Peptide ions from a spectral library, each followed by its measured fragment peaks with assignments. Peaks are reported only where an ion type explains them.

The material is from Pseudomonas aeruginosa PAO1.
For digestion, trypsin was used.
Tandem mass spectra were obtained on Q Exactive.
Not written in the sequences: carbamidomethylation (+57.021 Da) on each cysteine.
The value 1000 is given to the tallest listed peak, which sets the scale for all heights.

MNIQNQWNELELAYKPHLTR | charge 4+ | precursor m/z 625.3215
[175.118,130] = y(1)
[215.138,154] = int(LT)
[226.082,90] = int(NE-H2O)
[243.108,82] = int(QN)
[243.134,157] = int(EL)
[244.092,92] = int(NE)
[246.090,492] = b(2)
[292.165,145] = int(YK)
[303.176,147] = y(5)-H2O^2
[359.172,137] = b(3)
[487.230,118] = b(4)
[493.281,217] = y(8)^2
[549.823,401] = y(9)^2
[601.278,92] = b(5)
[614.344,375] = y(10)^2
[623.361,1000] = y(5)
[670.886,333] = y(11)^2
[712.306,128] = b(6)-NH3
[729.330,128] = b(6)
[735.408,160] = y(12)^2
[751.457,199] = y(6)
[792.428,263] = y(13)^2
[885.470,134] = y(14)^2
[914.522,252] = y(7)
[985.555,220] = y(8)
[1006.520,75] = y(16)^2
Conf.: 99%

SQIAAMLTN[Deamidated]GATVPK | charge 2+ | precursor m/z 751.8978
[129.102,189] = y(1)-H2O
[147.113,45] = y(1)
[185.128,70] = int(IA)
[199.071,54] = b(2)-NH3
[216.098,1000] = b(2)
[226.155,46] = y(2)-H2O
[244.165,406] = y(2)
[256.165,83] = int(IAA)
[329.182,284] = b(3)
[343.233,42] = y(3)
[387.205,48] = int(IAAM)
[400.219,130] = b(4)
[443.261,44] = a(5)
[453.245,79] = b(5)-H2O
[471.255,84] = b(5)
[572.340,133] = y(6)
[602.293,68] = b(6)
[687.368,201] = y(7)
[788.414,351] = y(8)
[901.497,286] = y(9)
[1032.537,259] = y(10)
[1103.574,293] = y(11)
[1174.615,305] = y(12)
[1287.693,104] = y(13)
Conf.: 99%